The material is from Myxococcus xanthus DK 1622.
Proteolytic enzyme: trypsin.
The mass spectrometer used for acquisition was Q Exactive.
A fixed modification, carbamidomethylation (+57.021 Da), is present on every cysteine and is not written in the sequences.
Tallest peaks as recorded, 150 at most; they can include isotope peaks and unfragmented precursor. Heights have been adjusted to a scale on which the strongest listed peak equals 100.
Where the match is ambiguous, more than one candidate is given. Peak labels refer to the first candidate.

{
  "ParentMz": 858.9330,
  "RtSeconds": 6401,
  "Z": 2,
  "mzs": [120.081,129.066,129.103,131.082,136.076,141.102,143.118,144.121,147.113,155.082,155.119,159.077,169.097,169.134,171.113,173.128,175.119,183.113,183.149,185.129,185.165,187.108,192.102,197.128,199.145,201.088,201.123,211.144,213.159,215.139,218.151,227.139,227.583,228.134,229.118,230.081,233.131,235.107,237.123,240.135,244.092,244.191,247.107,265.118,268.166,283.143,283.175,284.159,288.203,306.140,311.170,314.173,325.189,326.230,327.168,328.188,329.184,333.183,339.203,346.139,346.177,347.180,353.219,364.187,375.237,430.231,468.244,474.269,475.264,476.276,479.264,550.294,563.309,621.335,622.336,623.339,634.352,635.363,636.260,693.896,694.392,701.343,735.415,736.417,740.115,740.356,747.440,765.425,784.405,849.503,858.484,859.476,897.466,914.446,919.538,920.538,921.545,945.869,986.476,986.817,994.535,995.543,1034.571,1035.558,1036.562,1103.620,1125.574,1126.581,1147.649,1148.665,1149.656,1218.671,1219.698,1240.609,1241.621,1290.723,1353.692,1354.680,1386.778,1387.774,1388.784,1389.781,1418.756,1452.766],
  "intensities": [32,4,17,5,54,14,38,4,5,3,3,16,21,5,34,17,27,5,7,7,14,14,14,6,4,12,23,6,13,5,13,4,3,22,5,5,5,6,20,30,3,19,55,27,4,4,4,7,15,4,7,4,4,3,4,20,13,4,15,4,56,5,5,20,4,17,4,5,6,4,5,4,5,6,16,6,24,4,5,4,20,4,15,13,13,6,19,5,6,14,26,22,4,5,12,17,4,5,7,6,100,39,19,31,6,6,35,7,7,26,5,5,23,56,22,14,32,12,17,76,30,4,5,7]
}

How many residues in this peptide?
14 residues in total.

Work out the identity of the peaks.
- 120.081: imm(F)
- 136.076: imm(Y)
- 175.119: y1
- 237.123: a2
- 247.107: b2-H2O
- 265.118: b2
- 288.203: y2
- 328.188: internal VLD
- 346.177: b3-H2O
- 347.180: b3-H2O M+1
- 364.187: b3
- 474.269: y4
- 621.335: y5
- 784.405: y6
- 994.535: y8
- 995.543: y8 M+1
- 1125.574: y9
- 1126.581: y9 M+1
- 1240.609: y10
- 1241.621: y10 M+1
- 1353.692: y11
- 1452.766: y12

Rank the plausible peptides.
{"YTVLDMPLYFGEIR": "90%"}